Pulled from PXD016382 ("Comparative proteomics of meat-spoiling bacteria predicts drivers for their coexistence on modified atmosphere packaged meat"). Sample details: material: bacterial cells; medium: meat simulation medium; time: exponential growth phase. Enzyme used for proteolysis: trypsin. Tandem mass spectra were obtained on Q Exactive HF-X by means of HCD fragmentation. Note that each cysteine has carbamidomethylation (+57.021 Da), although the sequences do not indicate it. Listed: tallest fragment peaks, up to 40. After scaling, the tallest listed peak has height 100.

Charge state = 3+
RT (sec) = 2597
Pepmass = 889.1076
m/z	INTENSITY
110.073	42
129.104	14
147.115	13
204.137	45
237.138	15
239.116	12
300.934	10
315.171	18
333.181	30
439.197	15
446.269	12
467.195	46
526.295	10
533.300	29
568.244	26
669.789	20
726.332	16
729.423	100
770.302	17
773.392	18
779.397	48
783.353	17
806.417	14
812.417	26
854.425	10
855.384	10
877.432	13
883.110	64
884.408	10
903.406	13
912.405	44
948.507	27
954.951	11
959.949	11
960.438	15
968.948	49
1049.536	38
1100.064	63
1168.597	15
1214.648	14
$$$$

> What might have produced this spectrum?
DDVHTSDGREPEINGSNIPVSIEGK
ID confidence: near certain

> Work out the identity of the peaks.
- immonium H, 110.073
- y1-H2O, 129.104
- y1, 147.115
- y2, 204.137
- internal VH, 237.138
- internal HT, 239.116
- y3-H2O, 315.171
- y3, 333.181
- a4, 439.197
- y4, 446.269
- b4, 467.195
- internal PVSIE, 526.295
- y5, 533.300
- b5, 568.244
- b12++, 669.789
- b13++, 726.332
- y7, 729.423
- b7, 770.302
- y22+++, 779.397
- b14++, 783.353
- y23+++, 812.417
- b16++, 855.384
- precursor-H2O+++, 883.110
- b17-H2O++, 903.406
- b17++, 912.405
- y18++, 948.507
- b18-H2O++, 959.949
- b18-NH3++, 960.438
- b18++, 968.948
- y20++, 1049.536
- y21++, 1100.064
- y22++, 1168.597
- y12, 1214.648